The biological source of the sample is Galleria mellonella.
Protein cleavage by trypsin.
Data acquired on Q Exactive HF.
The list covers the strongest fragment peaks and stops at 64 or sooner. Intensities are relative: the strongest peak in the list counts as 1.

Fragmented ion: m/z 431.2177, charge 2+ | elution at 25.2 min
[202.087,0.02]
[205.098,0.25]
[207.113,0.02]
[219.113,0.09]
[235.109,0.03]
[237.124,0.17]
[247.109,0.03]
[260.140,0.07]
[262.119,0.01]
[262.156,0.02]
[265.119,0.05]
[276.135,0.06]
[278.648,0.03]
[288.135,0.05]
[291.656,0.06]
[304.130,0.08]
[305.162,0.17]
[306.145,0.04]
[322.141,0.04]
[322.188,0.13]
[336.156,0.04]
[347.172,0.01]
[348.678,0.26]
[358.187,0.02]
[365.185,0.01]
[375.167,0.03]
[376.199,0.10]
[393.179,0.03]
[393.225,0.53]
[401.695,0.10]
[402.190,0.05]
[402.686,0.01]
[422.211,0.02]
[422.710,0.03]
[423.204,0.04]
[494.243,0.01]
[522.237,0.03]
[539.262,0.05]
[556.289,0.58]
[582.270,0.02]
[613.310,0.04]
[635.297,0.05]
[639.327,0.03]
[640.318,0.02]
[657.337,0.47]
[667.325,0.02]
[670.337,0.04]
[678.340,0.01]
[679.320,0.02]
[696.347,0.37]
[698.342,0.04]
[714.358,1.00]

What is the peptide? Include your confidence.
FGTYAFR (confident, 99%)

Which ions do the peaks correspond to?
[(205.10, "b2"), (207.11, "internal YA-28"), (219.11, "internal AF"), (235.11, "internal YA"), (237.12, "internal TY-28"), (247.11, "internal TY-18"), (265.12, "internal TY"), (278.65, "y4^2"), (288.14, "b3-18"), (304.13, "internal GTY-18"), (305.16, "y2-17"), (306.15, "b3"), (322.14, "internal GTY"), (322.19, "y2"), (336.16, "internal TYA"), (348.68, "y6-18^2"), (376.20, "y3-17"), (393.18, "internal GTYA"), (393.23, "y3"), (422.21, "precursor-18^2"), (522.24, "b5-18"), (539.26, "y4-17"), (556.29, "y4"), (639.33, "y5-18"), (657.34, "y5"), (696.35, "y6-18"), (714.36, "y6")]